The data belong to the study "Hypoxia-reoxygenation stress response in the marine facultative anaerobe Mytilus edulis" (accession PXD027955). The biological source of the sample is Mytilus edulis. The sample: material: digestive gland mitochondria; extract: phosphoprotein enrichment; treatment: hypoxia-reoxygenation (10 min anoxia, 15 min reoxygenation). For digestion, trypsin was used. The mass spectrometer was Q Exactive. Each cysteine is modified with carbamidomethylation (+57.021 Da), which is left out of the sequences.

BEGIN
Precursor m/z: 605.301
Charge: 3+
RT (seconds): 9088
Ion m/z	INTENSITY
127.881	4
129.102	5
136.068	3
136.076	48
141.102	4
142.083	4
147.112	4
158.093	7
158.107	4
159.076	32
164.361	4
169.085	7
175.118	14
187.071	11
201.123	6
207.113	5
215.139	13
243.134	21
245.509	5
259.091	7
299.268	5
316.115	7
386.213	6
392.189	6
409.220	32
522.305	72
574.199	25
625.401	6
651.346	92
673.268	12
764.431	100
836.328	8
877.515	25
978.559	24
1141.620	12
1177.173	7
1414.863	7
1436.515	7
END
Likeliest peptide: DAEEEVYTILELYAR
Conf.: 99%
Alternatives: none found
Calculated monoisotopic mass: 1812.8782 Da | Matched intensity: 86% | Backbone bonds with an ion: 11 of 14 | Measured neutral mass: 1812.881 Da | Residues the ladder does not order: D1-A2, Y13-A14
Ions assigned:
| m/z | ion |
|---|---|
| 136.076 | immonium Y |
| 158.093 | y1-NH3 |
| 159.076 | a2 |
| 175.118 | y1 |
| 187.071 | b2 |
| 215.139 | TI internal |
| 243.134 | LE internal |
| 259.091 | EE internal |
| 316.115 | b3 |
| 392.189 | y3-NH3 |
| 409.220 | y3 |
| 522.305 | y4 |
| 574.199 | b5 |
| 651.346 | y5 |
| 673.268 | b6 |
| 764.431 | y6 |
| 836.328 | b7 |
| 877.515 | y7 |
| 978.559 | y8 |
| 1141.620 | y9 |